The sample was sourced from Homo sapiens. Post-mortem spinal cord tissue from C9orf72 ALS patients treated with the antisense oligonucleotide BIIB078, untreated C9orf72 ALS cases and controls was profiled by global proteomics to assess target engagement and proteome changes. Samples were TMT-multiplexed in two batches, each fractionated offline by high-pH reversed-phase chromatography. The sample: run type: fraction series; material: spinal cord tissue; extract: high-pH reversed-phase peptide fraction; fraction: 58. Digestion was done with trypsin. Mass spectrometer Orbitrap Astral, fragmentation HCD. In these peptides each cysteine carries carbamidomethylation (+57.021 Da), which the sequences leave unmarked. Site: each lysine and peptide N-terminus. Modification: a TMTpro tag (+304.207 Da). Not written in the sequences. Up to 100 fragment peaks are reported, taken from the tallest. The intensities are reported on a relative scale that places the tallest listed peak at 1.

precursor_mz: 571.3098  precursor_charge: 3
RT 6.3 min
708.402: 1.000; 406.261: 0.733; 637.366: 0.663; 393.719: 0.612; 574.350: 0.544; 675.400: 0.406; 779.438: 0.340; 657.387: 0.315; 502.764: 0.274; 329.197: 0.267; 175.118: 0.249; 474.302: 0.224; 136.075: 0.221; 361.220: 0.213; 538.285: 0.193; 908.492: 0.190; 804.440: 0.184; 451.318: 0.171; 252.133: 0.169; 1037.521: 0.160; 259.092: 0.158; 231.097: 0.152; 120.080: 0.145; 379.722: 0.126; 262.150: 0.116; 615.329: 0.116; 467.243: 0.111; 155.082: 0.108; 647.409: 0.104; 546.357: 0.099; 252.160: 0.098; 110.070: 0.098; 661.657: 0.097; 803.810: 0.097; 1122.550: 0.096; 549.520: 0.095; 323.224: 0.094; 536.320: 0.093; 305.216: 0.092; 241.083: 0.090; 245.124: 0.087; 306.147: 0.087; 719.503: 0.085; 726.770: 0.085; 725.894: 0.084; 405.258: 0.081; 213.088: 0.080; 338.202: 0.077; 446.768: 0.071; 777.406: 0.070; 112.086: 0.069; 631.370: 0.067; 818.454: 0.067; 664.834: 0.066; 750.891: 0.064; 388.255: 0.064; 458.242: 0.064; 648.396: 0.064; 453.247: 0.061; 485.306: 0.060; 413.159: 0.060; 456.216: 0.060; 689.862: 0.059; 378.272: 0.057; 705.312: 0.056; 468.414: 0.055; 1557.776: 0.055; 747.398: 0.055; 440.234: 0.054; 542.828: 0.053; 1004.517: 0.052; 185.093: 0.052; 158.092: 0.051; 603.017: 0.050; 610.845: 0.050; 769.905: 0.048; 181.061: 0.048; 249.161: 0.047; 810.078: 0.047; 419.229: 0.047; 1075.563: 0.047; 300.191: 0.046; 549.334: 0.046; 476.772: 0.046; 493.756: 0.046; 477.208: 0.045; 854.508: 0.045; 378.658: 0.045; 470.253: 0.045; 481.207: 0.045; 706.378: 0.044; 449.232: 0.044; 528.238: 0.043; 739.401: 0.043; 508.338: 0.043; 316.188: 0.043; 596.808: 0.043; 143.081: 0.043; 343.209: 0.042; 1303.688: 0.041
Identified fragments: immonium R-NH3 112.09, immonium Y 136.08, internal AA 143.08, y1-NH3 158.09, y1 175.12, internal TE-H2O 213.09, internal TE 231.10, internal EE-H2O 241.08, y2-NH3 245.12, internal EE 259.09, y2 262.15, internal LVS 300.19, whole tag 305.22, y3-H2O 343.21, y3 361.22, b1 406.26, internal AAYL 419.23, y4 474.30, b2-H2O 485.31, a3 546.36, b3 574.35, y5 637.37, b4-H2O 657.39, b4 675.40, y6 708.40, y7 779.44, b5 804.44, b7 1004.52, y9 1037.52, b8 1075.56
Top candidate: TPATEEAAYLVSR (very high)
Molecular formula: C69[13C]7H123N17[15N]2O25
Monoisotopic mass: 1710.9113 Da
Precursor error: -2.2 ppm
Intensity explained: 52%
Bond coverage: 11 of 12
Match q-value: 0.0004
Protein match: 5-phosphohydroxy-L-lysine phospho-lyase (PHYKPL, Q8IUZ5)
Position in protein: 379-391
Order taken from the database: P2-A3